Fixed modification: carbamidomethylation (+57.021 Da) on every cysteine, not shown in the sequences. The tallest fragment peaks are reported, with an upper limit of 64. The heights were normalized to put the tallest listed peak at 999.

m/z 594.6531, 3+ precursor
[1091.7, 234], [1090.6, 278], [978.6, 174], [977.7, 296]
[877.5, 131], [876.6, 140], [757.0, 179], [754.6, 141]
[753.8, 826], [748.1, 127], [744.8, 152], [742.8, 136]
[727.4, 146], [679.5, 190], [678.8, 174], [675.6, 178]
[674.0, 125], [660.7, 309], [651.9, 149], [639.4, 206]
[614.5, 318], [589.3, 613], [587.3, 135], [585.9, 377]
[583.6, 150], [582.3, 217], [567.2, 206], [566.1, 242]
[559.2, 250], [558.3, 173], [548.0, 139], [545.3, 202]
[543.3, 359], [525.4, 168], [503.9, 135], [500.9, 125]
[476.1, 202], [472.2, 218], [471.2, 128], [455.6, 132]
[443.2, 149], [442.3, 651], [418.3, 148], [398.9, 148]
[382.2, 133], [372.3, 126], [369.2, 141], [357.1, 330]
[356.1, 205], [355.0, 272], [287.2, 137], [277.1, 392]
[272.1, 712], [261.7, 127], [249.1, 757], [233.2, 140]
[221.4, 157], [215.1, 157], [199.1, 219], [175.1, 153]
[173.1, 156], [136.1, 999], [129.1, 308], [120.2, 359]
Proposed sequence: YLADTKLTDFATPLGR (0.99)
Elemental formula: C81H128N20O25 | Explained intensity: 47% | From protein: Alpha-2-macroglobulin family protein (KEC54_08140, A0AAX3WL24) | Species: Methylorubrum extorquens | Measured neutral mass: 1780.937 Da | Residues the ladder does not order: Y1-L2, A3-D4, T5-K6, D9-F10, P13-G15
Annotated peaks:
120.2 imm. F
136.1 imm. Y
175.1 y1
215.1 y2-17
249.1 a2
272.1 y5(2+)
277.1 b2
442.3 y4
443.2 y4 M+1
525.4 y5-18
543.3 y5
614.5 y6
660.7 y12(2+)
753.8 y14(2+)
876.6 y8
977.7 y9
978.6 y9 M+1
1090.6 y10
1091.7 y10 M+1

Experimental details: The sample material stems from Methylorubrum extorquens PA1. Conditions of this sample: strain: PA1; material: bacterial cells; setting: in planta (Arabidopsis thaliana phyllosphere). Proteolysis: trypsin. Which instrument and fragmentation? Orbitrap Fusion and HCD. Expect fragment mass errors of up to 0.5 m/z.